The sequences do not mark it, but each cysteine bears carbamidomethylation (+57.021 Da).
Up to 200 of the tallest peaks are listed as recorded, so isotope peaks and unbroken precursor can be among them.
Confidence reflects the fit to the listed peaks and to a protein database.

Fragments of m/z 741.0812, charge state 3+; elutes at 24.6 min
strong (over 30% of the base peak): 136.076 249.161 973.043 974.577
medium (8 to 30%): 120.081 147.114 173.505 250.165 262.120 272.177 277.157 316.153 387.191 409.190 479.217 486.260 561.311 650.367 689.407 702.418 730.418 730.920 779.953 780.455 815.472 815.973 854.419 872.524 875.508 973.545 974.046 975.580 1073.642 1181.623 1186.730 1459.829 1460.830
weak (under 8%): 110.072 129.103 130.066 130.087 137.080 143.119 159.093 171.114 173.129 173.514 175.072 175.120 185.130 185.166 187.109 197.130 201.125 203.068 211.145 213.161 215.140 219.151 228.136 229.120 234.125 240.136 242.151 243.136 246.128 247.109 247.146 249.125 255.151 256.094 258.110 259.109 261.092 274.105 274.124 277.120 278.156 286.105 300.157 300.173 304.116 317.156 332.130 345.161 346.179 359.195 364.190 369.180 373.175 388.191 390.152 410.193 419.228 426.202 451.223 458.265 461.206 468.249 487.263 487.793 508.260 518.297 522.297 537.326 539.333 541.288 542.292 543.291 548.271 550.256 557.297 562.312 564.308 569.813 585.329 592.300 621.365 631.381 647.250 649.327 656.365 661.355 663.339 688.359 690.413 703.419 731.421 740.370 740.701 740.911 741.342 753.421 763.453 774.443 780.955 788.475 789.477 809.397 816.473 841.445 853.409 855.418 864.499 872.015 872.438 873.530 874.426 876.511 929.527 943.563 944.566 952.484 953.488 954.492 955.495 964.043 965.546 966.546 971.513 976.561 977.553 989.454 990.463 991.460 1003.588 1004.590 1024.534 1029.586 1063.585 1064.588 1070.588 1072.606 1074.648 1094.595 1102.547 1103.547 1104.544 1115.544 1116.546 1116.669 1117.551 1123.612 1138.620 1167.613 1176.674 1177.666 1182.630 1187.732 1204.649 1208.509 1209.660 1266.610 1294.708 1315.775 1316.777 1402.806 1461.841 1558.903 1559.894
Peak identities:
147.11,y1 +K
278.16,y2 +M
561.31,y5 +PSV
689.41,y6 +K
788.48,y7 +V
875.51,y8 +S
974.58,y9 +V
487.79,y9++
1073.64,y10 +V
537.33,y10++
1186.73,y11 +L
1315.78,y12 +E
1402.81,y13 +S
1459.83,y14 +G
730.42,y14++
1558.90,y15 +V
779.95,y15++
815.47,y16++ +A
872.02,y17++ +L
929.53,y18++ +D
973.04,y19++ +S
1029.59,y20++ +I
277.16,b2 +YI
364.19,b3 +S
479.22,b4 +D
592.30,b5 +L
663.34,b6 +A
129.10,y1-H2O
130.09,y1-NH3
346.18,b3-H2O
461.21,b4-H2O
249.16,a2
451.22,a4
564.31,a5
143.12,AV-CO internal
171.11,AV internal
173.13,IS-CO internal
175.07,SD-CO internal
185.13,LA internal
185.17,LV-CO internal
187.11,VS internal
201.13,IS internal
203.07,SD internal
213.16,LV internal
215.14,EL-CO internal
228.14,AVG internal
229.12,DL internal
243.14,EL internal
256.09,GSE-H2O internal
274.11,GSE internal
300.16,DLA internal
316.15,ISD internal
373.18,VGSE internal
387.19,SDLA internal
136.08,Imm-Y
137.08,Imm-Y isotope
250.17,a2 isotope
317.16,ISD internal isotope
388.19,SDLA internal isotope
562.31,y5 isotope
690.41,y6 isotope
730.92,y14++ isotope
731.42,y14++ 2nd isotope
780.46,y15++ isotope
780.96,y15++ 2nd isotope
789.48,y7 isotope
815.97,y16++ isotope
816.47,y16++ 2nd isotope
876.51,y8 isotope
973.55,y19++ isotope
974.05,y19++ 2nd isotope
975.58,y9 isotope
1074.65,y10 isotope
1187.73,y11 isotope
1316.78,y12 isotope
1460.83,y14 isotope
1461.84,y14 2nd isotope
1559.89,y15 isotope
Putative peptide: YISDLAVGSELVVSVKPSVMK (99%)
Elemental formula: C100H169N23O31S
Backbone bonds with an ion: 18 of 20
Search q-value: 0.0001
Organism: Saccharomyces cerevisiae
Observed mass: 2220.222 Da
Order not fixed by the main ion series: P17-V19

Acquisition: Source species: Saccharomyces cerevisiae. Experimental condition: method: nano C18 LC, Orbitrap Fusion DDA, label-free. The digest was prepared with trypsin. Fragmented by HCD.